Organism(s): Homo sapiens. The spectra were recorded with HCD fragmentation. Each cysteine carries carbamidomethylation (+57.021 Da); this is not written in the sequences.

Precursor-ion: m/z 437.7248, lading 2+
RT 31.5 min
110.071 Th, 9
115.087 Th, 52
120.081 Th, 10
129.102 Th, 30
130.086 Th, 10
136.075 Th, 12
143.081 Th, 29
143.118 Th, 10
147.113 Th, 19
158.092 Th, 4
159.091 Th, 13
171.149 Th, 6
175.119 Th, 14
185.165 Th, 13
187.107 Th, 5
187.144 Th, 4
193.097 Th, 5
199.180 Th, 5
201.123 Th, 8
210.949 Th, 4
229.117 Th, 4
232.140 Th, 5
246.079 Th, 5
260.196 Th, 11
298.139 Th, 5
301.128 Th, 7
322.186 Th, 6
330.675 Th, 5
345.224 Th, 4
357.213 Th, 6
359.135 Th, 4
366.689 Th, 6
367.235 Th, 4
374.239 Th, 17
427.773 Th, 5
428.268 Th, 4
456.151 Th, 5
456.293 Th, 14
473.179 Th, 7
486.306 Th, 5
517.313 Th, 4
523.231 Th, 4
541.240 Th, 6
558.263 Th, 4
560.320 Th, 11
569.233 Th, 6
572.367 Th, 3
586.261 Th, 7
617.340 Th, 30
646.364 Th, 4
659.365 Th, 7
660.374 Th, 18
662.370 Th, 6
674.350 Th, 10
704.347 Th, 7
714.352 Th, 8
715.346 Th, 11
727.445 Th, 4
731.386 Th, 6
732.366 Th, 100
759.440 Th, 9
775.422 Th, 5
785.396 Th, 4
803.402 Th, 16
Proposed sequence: AAN(deam)GWNLK
ID confidence: almost certain
Theoretical neutral mass: 873.4345 Da
Mass error: +0.7 ppm
Observed mass: 873.435 Da
Order not shown by the fragments: none
Fragment annotation:
110.071 Th, 9 <unassigned>
115.087 Th, 52 <a(2)>
120.081 Th, 10 <unassigned>
129.102 Th, 30 <y(1)-H2O>
130.086 Th, 10 <y(1)-NH3>
136.075 Th, 12 <unassigned>
143.081 Th, 29 <b(2)>
143.118 Th, 10 <unassigned>
147.113 Th, 19 <y(1)>
158.092 Th, 4 <unassigned>
159.091 Th, 13 <imm(W)>
171.149 Th, 6 <unassigned>
175.119 Th, 14 <unassigned>
185.165 Th, 13 <unassigned>
187.107 Th, 5 <unassigned>
187.144 Th, 4 <unassigned>
193.097 Th, 5 <unassigned>
199.180 Th, 5 <unassigned>
201.123 Th, 8 <unassigned>
210.949 Th, 4 <unassigned>
229.117 Th, 4 <unassigned>
232.140 Th, 5 <unassigned>
246.079 Th, 5 <unassigned>
260.196 Th, 11 <y(2)>
298.139 Th, 5 <unassigned>
301.128 Th, 7 <internal-WN>
322.186 Th, 6 <unassigned>
330.675 Th, 5 <unassigned>
345.224 Th, 4 <unassigned>
357.213 Th, 6 <y(3)-NH3>
359.135 Th, 4 <internal-N(deam)GW>
366.689 Th, 6 <y(6)++>
367.235 Th, 4 <unassigned>
374.239 Th, 17 <y(3)>
427.773 Th, 5 <unassigned>
428.268 Th, 4 <unassigned>
456.151 Th, 5 <unassigned>
456.293 Th, 14 <unassigned>
473.179 Th, 7 <internal-N(deam)GWN>
486.306 Th, 5 <unassigned>
517.313 Th, 4 <unassigned>
523.231 Th, 4 <unassigned>
541.240 Th, 6 <unassigned>
558.263 Th, 4 <unassigned>
560.320 Th, 11 <y(4)>
569.233 Th, 6 <unassigned>
572.367 Th, 3 <unassigned>
586.261 Th, 7 <unassigned>
617.340 Th, 30 <y(5)>
646.364 Th, 4 <unassigned>
659.365 Th, 7 <unassigned>
660.374 Th, 18 <unassigned>
662.370 Th, 6 <unassigned>
674.350 Th, 10 <unassigned>
704.347 Th, 7 <unassigned>
714.352 Th, 8 <unassigned>
715.346 Th, 11 <y(6)-NH3>
727.445 Th, 4 <unassigned>
731.386 Th, 6 <unassigned>
732.366 Th, 100 <y(6)>
759.440 Th, 9 <unassigned>
775.422 Th, 5 <unassigned>
785.396 Th, 4 <unassigned>
803.402 Th, 16 <y(7)>